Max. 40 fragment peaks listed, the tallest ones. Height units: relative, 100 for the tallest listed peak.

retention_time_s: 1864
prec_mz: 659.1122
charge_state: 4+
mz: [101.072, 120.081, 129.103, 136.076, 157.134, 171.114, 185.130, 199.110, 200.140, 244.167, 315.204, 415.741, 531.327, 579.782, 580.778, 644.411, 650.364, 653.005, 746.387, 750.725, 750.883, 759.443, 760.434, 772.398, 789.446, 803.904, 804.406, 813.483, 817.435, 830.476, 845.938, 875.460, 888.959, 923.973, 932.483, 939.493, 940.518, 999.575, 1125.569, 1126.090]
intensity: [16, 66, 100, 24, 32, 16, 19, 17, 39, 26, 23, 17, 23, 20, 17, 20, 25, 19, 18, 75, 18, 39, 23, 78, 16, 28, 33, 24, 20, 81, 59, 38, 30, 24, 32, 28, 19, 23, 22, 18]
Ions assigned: y4+ (531.33), y5+ +L (644.41), y6+ +D (759.44), y7+ +A (830.48), y7++ (415.74), y20++ (1125.57), y20+++ (750.73), b2+ +AI (185.13), b15++ (772.40), b16++ +F (845.94), a2+ (157.13), int. AK (200.14), imm. Q (101.07), imm. F (120.08), imm. Y (136.08)
Interpretation: AIAKPAEQRYATAGDFLADLEKVR (probable)
Mass error: +8.5 ppm | Matched intensity: 48% | Backbone bonds with an ion: 8 of 23 | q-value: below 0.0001 | Organism: Acididesulfobacillus acetoxydans | Measured neutral mass: 2632.420 Da

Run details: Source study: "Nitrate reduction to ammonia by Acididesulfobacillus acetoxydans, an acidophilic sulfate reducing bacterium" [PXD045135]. organism=Acididesulfobacillus acetoxydans. The sample: strain: DSM 29876; material: cells; medium: anoxic basal medium with glycerol and yeast extract; time: mid-exponential phase; treatment: sulfate as electron acceptor (20 mM sulfate). Proteins were digested with trypsin. Tandem mass spectra were obtained on Orbitrap Exploris 480 by means of HCD fragmentation.